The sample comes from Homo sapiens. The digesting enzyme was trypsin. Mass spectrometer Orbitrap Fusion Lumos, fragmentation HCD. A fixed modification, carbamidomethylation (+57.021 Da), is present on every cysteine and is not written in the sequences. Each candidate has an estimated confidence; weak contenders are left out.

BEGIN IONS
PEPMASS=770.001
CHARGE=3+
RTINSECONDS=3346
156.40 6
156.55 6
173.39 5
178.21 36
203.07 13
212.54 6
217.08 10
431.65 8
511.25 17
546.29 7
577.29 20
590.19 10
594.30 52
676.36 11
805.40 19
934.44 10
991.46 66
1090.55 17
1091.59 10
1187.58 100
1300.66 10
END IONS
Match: SDSESEEEDLPVGEEVCK[GG]R [0.99]
Modifications: a diglycine remnant of ubiquitin on K18; Molecular formula: C91H146N26O42S; Matched intensity: 71%; Bonds covered: 8 of 18; Species: Homo sapiens; Precursor neutral mass: 2306.981 Da; Stretches of unproven order: S1-D2, S3-D9, P11-V12, C17-R19
Annotated peaks:
m/z 1187.58: y9
m/z 991.46: y7
m/z 594.30: y9^2
m/z 577.29: y3
m/z 805.40: y5
m/z 203.07: b2
m/z 676.36: y4
m/z 217.08: internal SE
m/z 934.44: y6
m/z 1300.66: y10